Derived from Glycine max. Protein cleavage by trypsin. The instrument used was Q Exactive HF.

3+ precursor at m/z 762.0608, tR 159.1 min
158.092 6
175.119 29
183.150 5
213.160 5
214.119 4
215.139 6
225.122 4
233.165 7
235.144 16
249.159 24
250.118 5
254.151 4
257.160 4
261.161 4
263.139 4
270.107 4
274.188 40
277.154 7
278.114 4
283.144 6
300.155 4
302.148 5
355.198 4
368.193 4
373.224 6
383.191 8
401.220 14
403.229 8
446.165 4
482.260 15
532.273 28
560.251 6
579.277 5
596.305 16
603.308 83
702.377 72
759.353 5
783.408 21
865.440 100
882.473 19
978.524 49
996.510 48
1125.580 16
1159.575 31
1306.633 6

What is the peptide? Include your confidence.
FPGVPGDLVNYFLYVAEEVR [0.99]

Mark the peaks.
y(1) at 175.119 | y(2) at 274.188 | y(3) at 403.229 | y(4) at 532.273 | y(5) at 603.308 | y(6) at 702.377 | y(7) at 865.440 | y(8) at 978.524 | y(9) at 1125.580 | b(3) at 302.148 | b(4) at 401.220 | b(8) at 783.408 | b(9) at 882.473 | b(10) at 996.510 | b(11) at 1159.575 | b(12) at 1306.633 | y(1)-17 at 158.092 | y(2)-17 at 257.160 | a(4) at 373.224 | internal LV at 213.160 | internal VN at 214.119 | internal FL-28 at 233.165 | internal YV-28 at 235.144 | internal LY-28 at 249.159 | internal NY-28 at 250.118 | internal PGV at 254.151 | internal FL at 261.161 | internal YV at 263.139 | internal PGD at 270.107 | internal LY at 277.154 | internal NY at 278.114 | internal VAE at 300.155 | internal PGDL at 383.191 | internal PGDLV at 482.260 | internal PGDLVN at 596.305

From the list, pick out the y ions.
y1, y2, y3, y4, y5, y6, y7, y8 and y9.

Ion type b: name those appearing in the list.
b3, b4, b8, b9, b10, b11 and b12.

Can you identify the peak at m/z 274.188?
m/z 274.188, ion y(2), the last 2 residues (VR), charge 1+.

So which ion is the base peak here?
The ion observed at m/z 865.440 is y(7). It represents the last 7 residues (YVAEEVR), charge 1+.